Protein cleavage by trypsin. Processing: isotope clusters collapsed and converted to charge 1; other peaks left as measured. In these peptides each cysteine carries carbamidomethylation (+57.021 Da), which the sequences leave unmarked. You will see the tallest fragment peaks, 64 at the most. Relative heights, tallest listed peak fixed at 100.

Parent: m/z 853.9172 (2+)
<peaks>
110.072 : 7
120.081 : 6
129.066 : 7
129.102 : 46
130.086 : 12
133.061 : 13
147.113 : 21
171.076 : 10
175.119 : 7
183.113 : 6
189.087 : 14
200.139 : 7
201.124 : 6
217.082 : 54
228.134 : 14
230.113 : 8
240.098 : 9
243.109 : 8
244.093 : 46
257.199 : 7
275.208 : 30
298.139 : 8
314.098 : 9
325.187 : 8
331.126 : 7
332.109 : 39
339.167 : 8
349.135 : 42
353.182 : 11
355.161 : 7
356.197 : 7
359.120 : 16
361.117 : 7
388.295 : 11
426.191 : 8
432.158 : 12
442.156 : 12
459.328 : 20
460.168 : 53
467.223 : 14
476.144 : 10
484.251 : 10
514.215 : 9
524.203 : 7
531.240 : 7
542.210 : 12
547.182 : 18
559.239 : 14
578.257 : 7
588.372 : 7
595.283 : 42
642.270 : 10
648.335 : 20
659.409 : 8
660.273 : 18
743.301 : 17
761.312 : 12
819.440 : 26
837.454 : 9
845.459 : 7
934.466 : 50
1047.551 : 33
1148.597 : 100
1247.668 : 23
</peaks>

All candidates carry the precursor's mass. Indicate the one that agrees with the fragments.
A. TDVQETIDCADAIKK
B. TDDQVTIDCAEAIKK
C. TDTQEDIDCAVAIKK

Answer B: TDDQVTIDCAEAIKK. b and y ions that find a matching peak: 5 for A, 15 for B and 5 for C.

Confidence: near certain
Fragment annotation: 147.113 [y1]; 275.208 [y2]; 388.295 [y3]; 459.328 [y4]; 588.372 [y5]; 659.409 [y6]; 819.440 [y7]; 934.466 [y8]; 1047.551 [y9]; 1148.597 [y10]; 1247.668 [y11]; 217.082 [b2]; 332.109 [b3]; 460.168 [b4]; 559.239 [b5]; 129.102 [y1-H2O]; 130.086 [y1-NH3]; 257.199 [y2-H2O]; 314.098 [b3-H2O]; 442.156 [b4-H2O]; 542.210 [b5-NH3]; 642.270 [b6-H2O]; 189.087 [a2]; 531.240 [a5]; 183.113 [VT-H2O internal]; 200.139 [QV-CO internal]; 201.124 [VT internal]; 228.134 [QV internal]; 244.093 [DQ internal]; 359.120 [DDQ internal]; 361.117 [CAE internal]; 432.158 [CAEA internal]; 476.144 [DCAE internal]